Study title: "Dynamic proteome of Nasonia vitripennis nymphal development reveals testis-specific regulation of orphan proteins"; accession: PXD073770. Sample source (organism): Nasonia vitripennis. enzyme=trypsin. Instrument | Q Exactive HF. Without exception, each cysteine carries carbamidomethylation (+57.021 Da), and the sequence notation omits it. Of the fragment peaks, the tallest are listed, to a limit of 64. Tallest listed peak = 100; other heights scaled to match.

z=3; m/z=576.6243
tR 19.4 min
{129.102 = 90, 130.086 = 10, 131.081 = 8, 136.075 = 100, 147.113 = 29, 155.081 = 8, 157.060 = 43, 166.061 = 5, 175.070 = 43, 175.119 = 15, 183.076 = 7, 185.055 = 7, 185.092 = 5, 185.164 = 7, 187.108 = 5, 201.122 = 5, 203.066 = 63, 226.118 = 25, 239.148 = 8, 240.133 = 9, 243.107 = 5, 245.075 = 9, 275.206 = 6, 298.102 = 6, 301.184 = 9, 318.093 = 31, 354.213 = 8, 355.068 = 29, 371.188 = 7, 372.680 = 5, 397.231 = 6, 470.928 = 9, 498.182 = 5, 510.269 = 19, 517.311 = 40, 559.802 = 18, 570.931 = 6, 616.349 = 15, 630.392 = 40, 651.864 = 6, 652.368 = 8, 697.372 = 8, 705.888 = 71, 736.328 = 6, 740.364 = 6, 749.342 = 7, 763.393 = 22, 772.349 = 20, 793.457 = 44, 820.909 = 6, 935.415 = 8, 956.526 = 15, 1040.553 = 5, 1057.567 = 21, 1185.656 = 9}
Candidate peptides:
* SDDPQKTYYLNQKK, 99%
Elemental formula: C76H118N20O26; Bond coverage: 11 of 13; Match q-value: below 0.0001; Precursor neutral mass: 1726.851 Da; Order not shown by the fragments: P4-Q5, N11-Q12
Peak assignments: y1-H2O+ at 129.102, y1-NH3+ at 130.086, Y immonium at 136.075, y1+ at 147.113, a2+ at 175.070, b2-H2O+ at 185.055, b2+ at 203.066, int(PQ) at 226.118, int(NQ) at 243.107, y2+ at 275.206, b3+ at 318.093, int(PQK) at 354.213, y6++ at 397.231, y11+++ at 470.928, y4+ at 517.311, y5+ at 630.392, y11-NH3++ at 697.372, y11++ at 705.888, y12++ at 763.393, b7+ at 772.349, y6+ at 793.457, y13++ at 820.909, b8+ at 935.415, y7+ at 956.526, y8-NH3+ at 1040.553, y8+ at 1057.567, y9+ at 1185.656